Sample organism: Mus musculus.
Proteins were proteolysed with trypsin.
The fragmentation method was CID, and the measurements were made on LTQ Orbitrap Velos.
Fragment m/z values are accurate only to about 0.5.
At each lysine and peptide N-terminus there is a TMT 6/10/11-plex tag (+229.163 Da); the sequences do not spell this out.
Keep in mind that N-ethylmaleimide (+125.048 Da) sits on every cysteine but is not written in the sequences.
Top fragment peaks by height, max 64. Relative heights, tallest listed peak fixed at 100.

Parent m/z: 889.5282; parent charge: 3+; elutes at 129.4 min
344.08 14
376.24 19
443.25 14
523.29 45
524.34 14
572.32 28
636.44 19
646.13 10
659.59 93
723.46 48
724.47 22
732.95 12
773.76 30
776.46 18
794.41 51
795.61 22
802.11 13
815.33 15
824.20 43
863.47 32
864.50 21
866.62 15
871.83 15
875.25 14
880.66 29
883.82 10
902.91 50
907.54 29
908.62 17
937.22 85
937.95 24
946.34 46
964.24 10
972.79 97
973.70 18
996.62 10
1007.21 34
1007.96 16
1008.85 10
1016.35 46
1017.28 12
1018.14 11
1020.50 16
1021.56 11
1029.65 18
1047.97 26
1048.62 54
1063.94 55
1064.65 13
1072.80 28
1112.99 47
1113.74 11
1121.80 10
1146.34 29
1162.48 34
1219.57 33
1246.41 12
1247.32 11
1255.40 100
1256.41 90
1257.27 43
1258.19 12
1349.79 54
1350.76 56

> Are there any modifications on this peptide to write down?
No, none to report.

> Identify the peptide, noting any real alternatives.
NVEGFSPKPMTLLASLFK (prob. 99%)

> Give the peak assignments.
344.08 b1, 376.24 y1, 443.25 b2, 523.29 y2, 524.34 y2 13C, 572.32 b3, 636.44 y3, 659.59 b8++, 723.46 y4, 724.47 y4 13C, 773.76 b10++, 776.46 b5 or y5-H2O, 794.41 y5, 795.61 y5 13C, 824.20 b11++, 863.47 b6, 864.50 b6 13C, 880.66 b12++, 883.82 p-H2O+++, 902.91 y12++, 907.54 y6, 908.62 y6 13C, 937.22 b13++, 946.34 y13++, 972.79 b14++, 1007.21 b15-H2O++, 1016.35 b15++, 1020.50 y7, 1021.56 y7 13C, 1048.62 y15++, 1072.80 b16++, 1112.99 y16++, 1121.80 y8, 1146.34 b17++, 1162.48 y17++, 1349.79 y10, 1350.76 y10 13C

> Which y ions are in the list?
y1, y2, y3, y4, y5, y6, y7, y8, y10, y12, y13, y15, y16 and y17.

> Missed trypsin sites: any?
None present.

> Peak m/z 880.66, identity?
Ion b12++ is the peak at m/z 880.66: the first 12 residues (NVEGFSPKPMTL), charge 2+.

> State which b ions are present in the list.
b1, b2, b3, b6, b8, b10, b11, b12, b13, b14, b15, b16 and b17.